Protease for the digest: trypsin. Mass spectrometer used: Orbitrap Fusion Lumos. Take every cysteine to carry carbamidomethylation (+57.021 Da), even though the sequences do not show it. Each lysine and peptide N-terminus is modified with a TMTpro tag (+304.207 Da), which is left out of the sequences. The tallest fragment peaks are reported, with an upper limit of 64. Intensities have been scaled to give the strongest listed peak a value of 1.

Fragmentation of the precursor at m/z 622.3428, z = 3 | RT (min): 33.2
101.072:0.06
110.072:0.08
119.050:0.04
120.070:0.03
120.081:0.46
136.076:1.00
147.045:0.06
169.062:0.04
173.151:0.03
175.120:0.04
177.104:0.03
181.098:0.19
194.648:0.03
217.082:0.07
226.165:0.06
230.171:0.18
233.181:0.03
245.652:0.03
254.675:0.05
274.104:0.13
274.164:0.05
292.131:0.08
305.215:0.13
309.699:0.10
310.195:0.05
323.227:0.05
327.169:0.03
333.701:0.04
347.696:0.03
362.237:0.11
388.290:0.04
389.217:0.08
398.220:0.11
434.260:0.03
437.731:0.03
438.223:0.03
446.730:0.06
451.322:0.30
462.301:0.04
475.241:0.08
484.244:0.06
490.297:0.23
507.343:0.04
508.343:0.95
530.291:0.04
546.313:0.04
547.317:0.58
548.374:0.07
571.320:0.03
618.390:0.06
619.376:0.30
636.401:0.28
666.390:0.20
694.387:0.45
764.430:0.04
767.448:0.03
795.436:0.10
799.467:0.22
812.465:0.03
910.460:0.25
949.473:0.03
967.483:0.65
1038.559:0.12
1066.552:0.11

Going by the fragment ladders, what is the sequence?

With a charge of 3+, the precursor at m/z 622.3428 amounts to 1864.007 Da as a neutral molecule.

y series read C-terminus first; origin at water plus a proton (19.018):
y1 451.322: +432.304 = K(+304.21)
y2 508.343: +57.021 = G
y3 636.401: +128.058 = Q
y4 799.467: +163.066 = Y
Remaining mass between the last y ion and MH+: 1065.55 = residues left unassigned

b-ion series, N-terminus onward, starting at 1.007 (a proton):
b1 362.237: +361.230 = G with the terminal +304.21
b2 490.297: +128.060 = Q
b3 547.317: +57.020 = G
b4 694.387: +147.070 = F
b5 795.436: +101.049 = T
b6 910.460: +115.024 = D
b7 967.483: +57.023 = G
b8 1066.552: +99.069 = V

The peptide comes out as GQGFTDGVYQGK, calculated mass 1863.998 Da.

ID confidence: almost certain
Marked peaks:
imm. Q: 101.072
imm. F: 120.081
imm. Y: 136.076
int(TD): 217.082
y1^2: 226.165
y2^2: 254.675
int(TDG): 274.104
int(YQ): 292.131
whole tag: 305.215
y3-NH3^2: 310.195
b1: 362.237
y1: 451.322
a2: 462.301
b2: 490.297
y2: 508.343
b3-NH3: 530.291
b3: 547.317
y3-H2O: 618.390
y3-NH3: 619.376
y3: 636.401
a4: 666.390
b4: 694.387
b5: 795.436
y4: 799.467
b6: 910.460
b7-H2O: 949.473
b7: 967.483
a8: 1038.559
b8: 1066.552